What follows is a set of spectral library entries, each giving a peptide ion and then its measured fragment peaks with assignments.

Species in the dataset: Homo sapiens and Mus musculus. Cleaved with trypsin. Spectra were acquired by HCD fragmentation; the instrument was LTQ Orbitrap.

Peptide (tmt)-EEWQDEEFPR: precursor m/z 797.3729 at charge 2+
{"mz": 110.071, "i": 11}
{"mz": 120.081, "i": 26} (imm F)
{"mz": 140.081, "i": 12}
{"mz": 158.092, "i": 16} (y1-NH3)
{"mz": 159.091, "i": 18} (imm W)
{"mz": 175.118, "i": 46} (y1)
{"mz": 176.159, "i": 11}
{"mz": 178.345, "i": 22}
{"mz": 178.352, "i": 30}
{"mz": 188.159, "i": 11}
{"mz": 212.139, "i": 12}
{"mz": 230.113, "i": 12}
{"mz": 230.170, "i": 100} (intact tag)
{"mz": 248.180, "i": 12}
{"mz": 255.144, "i": 62} (y2-NH3)
{"mz": 272.171, "i": 29} (y2)
{"mz": 331.217, "i": 21} (a1)
{"mz": 359.212, "i": 34} (b1)
{"mz": 376.275, "i": 15}
{"mz": 402.213, "i": 11} (y3-NH3)
{"mz": 419.239, "i": 25} (y3)
{"mz": 460.260, "i": 19} (a2)
{"mz": 472.250, "i": 9}
{"mz": 488.255, "i": 46} (b2)
{"mz": 548.282, "i": 15} (y4)
{"mz": 646.338, "i": 11} (a3)
{"mz": 674.333, "i": 20} (b3)
{"mz": 677.323, "i": 27} (y5)
{"mz": 803.395, "i": 12}
{"mz": 917.418, "i": 34} (b5)
{"mz": 918.421, "i": 42}
{"mz": 1046.460, "i": 14} (b6)
{"mz": 1047.463, "i": 21}
{"mz": 1107.490, "i": 16}
{"mz": 1148.509, "i": 11}
{"mz": 1176.505, "i": 19}
{"mz": 1236.533, "i": 11}
{"mz": 1419.585, "i": 15}
{"mz": 1436.607, "i": 28}
{"mz": 1437.609, "i": 31}
Confidence: secure

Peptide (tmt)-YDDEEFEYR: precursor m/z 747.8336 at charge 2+
{"mz": 116.070, "i": 10}
{"mz": 120.081, "i": 46} (imm F)
{"mz": 136.076, "i": 65} (imm Y)
{"mz": 158.092, "i": 35} (y1-NH3)
{"mz": 175.119, "i": 83} (y1)
{"mz": 178.350, "i": 16}
{"mz": 188.159, "i": 11}
{"mz": 206.092, "i": 22}
{"mz": 230.170, "i": 72} (intact tag)
{"mz": 245.076, "i": 10} (DE internal)
{"mz": 249.123, "i": 11} (EF-CO internal)
{"mz": 259.092, "i": 11} (EE internal)
{"mz": 277.118, "i": 19} (EF internal)
{"mz": 321.155, "i": 33} (y2-NH3)
{"mz": 338.182, "i": 100} (y2)
{"mz": 360.103, "i": 9} (DDE internal)
{"mz": 365.239, "i": 14} (a1)
{"mz": 374.119, "i": 10} (DEE internal)
{"mz": 393.234, "i": 16} (b1)
{"mz": 508.261, "i": 31} (b2)
{"mz": 614.292, "i": 28} (y4)
{"mz": 623.287, "i": 83} (b3)
{"mz": 724.334, "i": 17} (a4)
{"mz": 743.334, "i": 14} (y5)
{"mz": 752.328, "i": 61} (b4)
{"mz": 853.376, "i": 43} (a5)
{"mz": 872.376, "i": 53} (y6)
{"mz": 881.371, "i": 91} (b5)
{"mz": 987.402, "i": 37} (y7)
{"mz": 1000.444, "i": 22} (a6)
{"mz": 1028.439, "i": 22} (b6)
{"mz": 1102.429, "i": 11} (y8)
{"mz": 1129.486, "i": 10} (a7)
{"mz": 1157.481, "i": 15} (b7)
{"mz": 1265.490, "i": 10}
{"mz": 1319.502, "i": 10}
{"mz": 1322.510, "i": 10}
{"mz": 1336.526, "i": 16}
{"mz": 1338.530, "i": 13}
{"mz": 1340.536, "i": 14}
Confidence: secure

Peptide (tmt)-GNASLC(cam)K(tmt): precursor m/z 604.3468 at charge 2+
{"mz": 173.149, "i": 5}
{"mz": 176.159, "i": 4}
{"mz": 176.166, "i": 4}
{"mz": 186.153, "i": 6}
{"mz": 188.159, "i": 8}
{"mz": 188.166, "i": 4}
{"mz": 230.170, "i": 78} (intact tag)
{"mz": 259.197, "i": 5} (a1)
{"mz": 287.192, "i": 12} (b1)
{"mz": 373.241, "i": 11} (a2)
{"mz": 376.277, "i": 27} (y1)
{"mz": 378.180, "i": 4}
{"mz": 401.236, "i": 26} (b2)
{"mz": 444.278, "i": 22} (a3)
{"mz": 472.273, "i": 26} (b3)
{"mz": 531.310, "i": 13} (a4)
{"mz": 536.307, "i": 41} (y2)
{"mz": 541.294, "i": 7} (b4-H2O)
{"mz": 559.305, "i": 53} (b4)
{"mz": 595.343, "i": 4} (p-H2O^2)
{"mz": 595.835, "i": 13} (p-NH3^2)
{"mz": 644.394, "i": 18} (a5)
{"mz": 649.391, "i": 20} (y3)
{"mz": 654.378, "i": 5} (b5-H2O)
{"mz": 672.389, "i": 26} (b5)
{"mz": 736.423, "i": 26} (y4)
{"mz": 741.411, "i": 4}
{"mz": 804.424, "i": 13} (a6)
{"mz": 807.460, "i": 15} (y5)
{"mz": 832.419, "i": 17} (b6)
{"mz": 850.430, "i": 22}
{"mz": 891.434, "i": 5}
{"mz": 921.503, "i": 10} (y6)
{"mz": 978.524, "i": 23}
{"mz": 1031.554, "i": 5}
{"mz": 1032.540, "i": 11}
{"mz": 1035.547, "i": 8}
{"mz": 1049.564, "i": 100}
{"mz": 1052.570, "i": 41}
{"mz": 1053.567, "i": 50}
Confidence: secure

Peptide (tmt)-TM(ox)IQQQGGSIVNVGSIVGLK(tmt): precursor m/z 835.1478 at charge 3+
{"mz": 178.348, "i": 11}
{"mz": 186.123, "i": 10} (VN-CO internal)
{"mz": 214.118, "i": 23} (VN internal)
{"mz": 230.170, "i": 40} (intact tag)
{"mz": 240.097, "i": 9}
{"mz": 257.124, "i": 8} (QQ internal)
{"mz": 360.201, "i": 12}
{"mz": 376.275, "i": 64} (y1)
{"mz": 424.230, "i": 14}
{"mz": 478.253, "i": 22} (b2)
{"mz": 488.259, "i": 18}
{"mz": 489.359, "i": 24} (y2)
{"mz": 516.770, "i": 27}
{"mz": 527.338, "i": 8} (b3-CH4SO)
{"mz": 546.380, "i": 100} (y3)
{"mz": 563.341, "i": 13} (a3)
{"mz": 579.791, "i": 9}
{"mz": 591.337, "i": 35} (b3)
{"mz": 645.339, "i": 10}
{"mz": 645.449, "i": 77} (y4)
{"mz": 655.397, "i": 18} (b4-CH4SO)
{"mz": 719.395, "i": 57} (b4)
{"mz": 758.533, "i": 13} (y5)
{"mz": 783.455, "i": 17} (b5-CH4SO)
{"mz": 845.564, "i": 11} (y6)
{"mz": 847.453, "i": 40} (b5)
{"mz": 902.585, "i": 48} (y7)
{"mz": 911.513, "i": 14} (b6-CH4SO)
{"mz": 975.511, "i": 21} (b6)
{"mz": 1025.556, "i": 8} (b8-CH4SO)
{"mz": 1032.533, "i": 8} (b7)
{"mz": 1084.592, "i": 8}
{"mz": 1089.554, "i": 10} (b8)
{"mz": 1094.577, "i": 12}
{"mz": 1112.587, "i": 17} (b9-CH4SO)
{"mz": 1115.697, "i": 13} (y9)
{"mz": 1158.575, "i": 34} (b9-H2O)
{"mz": 1176.585, "i": 29} (b9)
{"mz": 1225.671, "i": 7} (b10-CH4SO)
{"mz": 1289.669, "i": 10} (b10)
Confidence: secure

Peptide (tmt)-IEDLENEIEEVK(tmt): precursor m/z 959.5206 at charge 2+
{"mz": 110.071, "i": 10}
{"mz": 173.149, "i": 5}
{"mz": 176.159, "i": 5}
{"mz": 178.347, "i": 20}
{"mz": 186.153, "i": 4}
{"mz": 188.159, "i": 7}
{"mz": 230.170, "i": 100} (intact tag)
{"mz": 244.092, "i": 4} (EN internal)
{"mz": 248.180, "i": 9}
{"mz": 315.259, "i": 21} (a1)
{"mz": 343.254, "i": 20} (b1)
{"mz": 376.275, "i": 40} (y1)
{"mz": 444.301, "i": 5} (a2)
{"mz": 472.296, "i": 15} (b2)
{"mz": 475.343, "i": 19} (y2)
{"mz": 515.338, "i": 6}
{"mz": 587.323, "i": 68} (b3)
{"mz": 604.385, "i": 11} (y3)
{"mz": 700.406, "i": 12} (b4)
{"mz": 719.357, "i": 9}
{"mz": 733.427, "i": 11} (y4)
{"mz": 829.448, "i": 15} (b5)
{"mz": 832.441, "i": 7}
{"mz": 846.512, "i": 5} (y5)
{"mz": 847.514, "i": 5} (y5 isotope)
{"mz": 943.490, "i": 12} (b6)
{"mz": 944.492, "i": 13} (b6 isotope)
{"mz": 1044.537, "i": 6} (a7)
{"mz": 1045.542, "i": 9}
{"mz": 1072.533, "i": 17} (b7)
{"mz": 1073.536, "i": 23}
{"mz": 1090.595, "i": 5}
{"mz": 1185.617, "i": 6} (b8)
{"mz": 1186.619, "i": 8} (b8 isotope)
{"mz": 1219.639, "i": 4}
{"mz": 1314.661, "i": 5} (b9)
{"mz": 1315.662, "i": 9}
{"mz": 1332.722, "i": 6}
{"mz": 1444.703, "i": 10}
{"mz": 1761.911, "i": 5}
Confidence: secure